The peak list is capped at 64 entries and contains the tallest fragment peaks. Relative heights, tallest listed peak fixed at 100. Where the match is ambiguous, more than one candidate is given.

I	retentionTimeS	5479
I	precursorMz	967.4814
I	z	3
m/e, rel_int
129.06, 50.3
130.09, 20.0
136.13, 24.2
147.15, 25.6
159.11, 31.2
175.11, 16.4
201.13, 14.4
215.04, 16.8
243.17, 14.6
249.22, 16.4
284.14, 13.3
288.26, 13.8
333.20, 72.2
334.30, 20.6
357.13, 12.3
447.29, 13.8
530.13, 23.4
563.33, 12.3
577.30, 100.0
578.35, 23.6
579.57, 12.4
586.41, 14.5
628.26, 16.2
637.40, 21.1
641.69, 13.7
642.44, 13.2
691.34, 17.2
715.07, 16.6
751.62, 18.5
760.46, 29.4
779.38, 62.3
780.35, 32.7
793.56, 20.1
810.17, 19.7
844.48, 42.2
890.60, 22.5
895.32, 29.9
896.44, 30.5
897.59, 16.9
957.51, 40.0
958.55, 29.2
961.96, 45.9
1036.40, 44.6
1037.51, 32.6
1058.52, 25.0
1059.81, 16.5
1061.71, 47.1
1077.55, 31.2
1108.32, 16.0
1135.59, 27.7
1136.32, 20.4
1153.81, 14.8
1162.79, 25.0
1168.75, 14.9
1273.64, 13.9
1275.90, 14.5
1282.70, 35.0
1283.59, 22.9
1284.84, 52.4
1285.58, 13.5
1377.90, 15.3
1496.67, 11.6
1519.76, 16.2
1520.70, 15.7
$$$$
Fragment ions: 147.15 (y1) | 333.20 (y2) | 779.38 (y6) | 1036.40 (y8) | 1135.59 (y9) | 1282.70 (y10) | 691.34 (y11 2+) | 1496.67 (y12) | 1162.79 (y20 2+) | 577.30 (b5) | 844.48 (b8) | 957.51 (b9) | 1058.52 (b10) | 530.13 (b10 2+) | 1273.64 (b12) | 637.40 (b12 2+) | 1519.76 (b14) | 760.46 (b14 2+) | 810.17 (b15 2+) | 1061.71 (b19 2+) | 1284.84 (b23 2+) | 1377.90 (b24 2+) | 129.06 (y1-H2O) | 201.13 (b2-H2O) | 1153.81 (b21 2+ or y20-H2O 2+) | 159.11 (imm. W) | 578.35 (b5 isotope) | 780.35 (y6 isotope) | 958.55 (b9 isotope) | 1037.51 (y8 isotope) | 1283.59 (y10 isotope) | 1520.70 (b14 isotope)
Matches:
1) AFRSDPGLLTNTMDVFVKEPSFDWK: 99%
Modifications: none; Elemental formula: C133H198N32O39S; Theoretical neutral mass: 2899.4215 Da; Error: +0.3 ppm; Bonds covered: 13 of 24; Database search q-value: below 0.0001; Organism: Homo sapiens; Measured neutral mass: 2899.422 Da; Stretches of unproven order: A1-D5, P6-L8, N11-T12, K18-E19, P20-D23

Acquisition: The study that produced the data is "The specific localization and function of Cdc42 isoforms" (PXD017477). Sample organism: Homo sapiens. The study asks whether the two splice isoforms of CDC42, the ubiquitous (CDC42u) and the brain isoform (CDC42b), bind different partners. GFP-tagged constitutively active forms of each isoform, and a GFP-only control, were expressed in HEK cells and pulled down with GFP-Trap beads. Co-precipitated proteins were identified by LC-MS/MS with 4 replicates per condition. Sample conditions: strain: HEK; material: cell lysate; extract: GFP-Trap immunoprecipitation, on-bead trypsin/LysC digest; time: 2 days after transfection. Enzyme used for proteolysis: trypsin. Instrument: Orbitrap Fusion (fragmentation by HCD). Fragment tolerance: 0.5 m/z.